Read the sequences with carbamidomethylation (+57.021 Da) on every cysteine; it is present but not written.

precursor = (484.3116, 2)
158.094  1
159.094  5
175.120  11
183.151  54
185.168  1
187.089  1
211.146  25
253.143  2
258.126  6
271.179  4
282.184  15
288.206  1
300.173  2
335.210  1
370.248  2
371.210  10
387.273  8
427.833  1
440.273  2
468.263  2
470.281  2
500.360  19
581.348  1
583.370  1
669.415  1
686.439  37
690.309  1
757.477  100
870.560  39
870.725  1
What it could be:
  PLAWLVLR [very high, 99%]
Mods: none
Formula: C48H78N12O9
Mass error: +7.4 ppm
Bonds covered: 7 of 7
Protein match: Dehydrogenase/reductase SDR family member 13 (DHRS13, Q6UX07)
Species: Homo sapiens
Observed mass: 966.609 Da
Residues the ladder does not order: none
Explained peaks:
| m/z | ion |
|---|---|
| 158.094 | y1-NH3 |
| 159.094 | imm. W |
| 175.120 | y1 |
| 183.151 | a2 |
| 211.146 | b2 |
| 258.126 | internal AW |
| 271.179 | y2-NH3 |
| 282.184 | b3 |
| 288.206 | y2 |
| 300.173 | internal WL |
| 335.210 | y5-NH3++ |
| 370.248 | y3-NH3 |
| 371.210 | internal LAW |
| 387.273 | y3 |
| 468.263 | b4 |
| 470.281 | internal AWLV |
| 500.360 | y4 |
| 581.348 | b5 |
| 669.415 | y5-NH3 |
| 686.439 | y5 |
| 757.477 | y6 |
| 870.560 | y7 |

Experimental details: The origin of the sample is Homo sapiens. Enzymatic digestion was performed using trypsin. Fragmented using HCD.